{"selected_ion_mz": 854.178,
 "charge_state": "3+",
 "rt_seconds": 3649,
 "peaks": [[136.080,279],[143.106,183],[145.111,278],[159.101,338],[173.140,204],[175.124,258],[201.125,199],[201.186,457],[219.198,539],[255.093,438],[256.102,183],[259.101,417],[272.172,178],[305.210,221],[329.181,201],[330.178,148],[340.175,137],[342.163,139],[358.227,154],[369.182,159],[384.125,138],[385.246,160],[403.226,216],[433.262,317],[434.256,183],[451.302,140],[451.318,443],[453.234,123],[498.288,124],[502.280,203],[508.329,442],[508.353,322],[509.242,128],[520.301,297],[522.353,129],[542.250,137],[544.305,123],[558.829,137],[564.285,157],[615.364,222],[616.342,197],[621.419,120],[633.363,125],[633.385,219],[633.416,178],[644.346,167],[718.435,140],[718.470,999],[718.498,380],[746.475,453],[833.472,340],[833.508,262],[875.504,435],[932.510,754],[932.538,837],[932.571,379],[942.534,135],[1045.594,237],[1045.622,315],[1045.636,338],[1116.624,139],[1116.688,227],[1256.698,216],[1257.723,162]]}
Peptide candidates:
#1 (+304.21)-QSLLEGLAASLQLVDPLGK(+304.21), 99%
Elemental formula: C101[13C]14H198N28[15N]2O34 | Intensity explained: 35% | Measured neutral mass: 2559.512 Da | Stretches of unproven order: Q1-S2, A8-Q12, L17-G18
Fragment matches: 718.47 is y4; 932.54 is b6; 746.48 is b4; 451.32 is y1; 875.50 is b5; 932.57 is y6; 1045.64 is y7; 1045.62 is b7; 520.30 is b2; 833.51 is y5; 305.21 is tag ion; 633.39 is b3; 1256.70 is b10-H2O; 329.18 is internal SLQ; 1257.72 is b10-NH3; 621.42 is y3

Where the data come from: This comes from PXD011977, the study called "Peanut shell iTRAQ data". Species sampled: Arachis hypogaea. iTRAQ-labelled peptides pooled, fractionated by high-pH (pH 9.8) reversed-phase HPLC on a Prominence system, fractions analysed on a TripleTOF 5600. Sample details: run type: fraction series; material: shell; extract: high-pH reversed-phase peptide fraction; itraq channels: mixed treatment conditions. Peptides were produced with trypsin as the protease. The measurements were made on TripleTOF 5600.